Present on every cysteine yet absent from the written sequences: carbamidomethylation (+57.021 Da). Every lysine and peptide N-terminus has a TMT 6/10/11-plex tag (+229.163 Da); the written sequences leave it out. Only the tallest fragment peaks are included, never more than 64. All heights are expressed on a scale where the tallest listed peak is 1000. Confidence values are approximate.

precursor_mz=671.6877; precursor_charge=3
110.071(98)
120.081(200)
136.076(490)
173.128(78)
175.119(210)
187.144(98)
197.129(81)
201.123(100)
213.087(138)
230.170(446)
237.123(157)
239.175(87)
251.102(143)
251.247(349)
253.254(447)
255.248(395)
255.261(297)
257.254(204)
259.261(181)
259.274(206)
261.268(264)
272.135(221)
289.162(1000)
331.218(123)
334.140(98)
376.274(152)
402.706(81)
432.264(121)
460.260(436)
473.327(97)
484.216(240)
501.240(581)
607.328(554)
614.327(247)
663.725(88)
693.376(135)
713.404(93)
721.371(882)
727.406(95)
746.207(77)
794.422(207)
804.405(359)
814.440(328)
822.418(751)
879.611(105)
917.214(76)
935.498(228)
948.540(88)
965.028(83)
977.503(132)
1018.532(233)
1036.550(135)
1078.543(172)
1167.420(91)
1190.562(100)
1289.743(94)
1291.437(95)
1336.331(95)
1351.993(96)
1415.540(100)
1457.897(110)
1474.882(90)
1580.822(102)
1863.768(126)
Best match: TEFNTLTYSLIPDNR (confidence 99%)
Elemental formula: C87[13C]4H142N21[15N]O29
Calculated monoisotopic mass: 2012.0418 Da
Share of listed intensity explained: 64%
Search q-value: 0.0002
From protein: Protocadherin Fat 4 (MGAL_10B063064, A0A8B6DLH2)
Position in protein: 1088-1102
Species: Mytilus galloprovincialis
Observed mass: 2012.041 Da
Order taken from the database: P12-D13
Labelled peaks: {"imm. F": 120.081, "imm. Y": 136.076, "internal SL-CO": 173.128, "y1": 175.119, "internal SL": 201.123, "internal PD": 213.087, "intact tag": 230.170, "internal YS": 251.102, "y2-NH3": 272.135, "y2": 289.162, "b1": 331.218, "a2": 432.264, "b2": 460.260, "y4-NH3": 484.216, "y4": 501.240, "b3": 607.328, "y5": 614.327, "a4": 693.376, "b4": 721.371, "y6": 727.406, "a5": 794.422, "b5-H2O": 804.405, "y7": 814.440, "b5": 822.418, "b6": 935.498, "y8": 977.503, "b7-H2O": 1018.532, "b7": 1036.550, "y9": 1078.543}

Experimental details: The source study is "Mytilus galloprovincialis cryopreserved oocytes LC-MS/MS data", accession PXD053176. Sample species: Mytilus galloprovincialis. Conditions of this sample: material: oocytes; multiplexed conditions: seawater control, DMSO 1.5 M, ethylene glycol 1.5 M, each cryoprotectant with flash freezing or monitored slow freezing; fraction: 5. Peptides were generated by digestion with trypsin. Data were collected on LTQ Orbitrap Elite.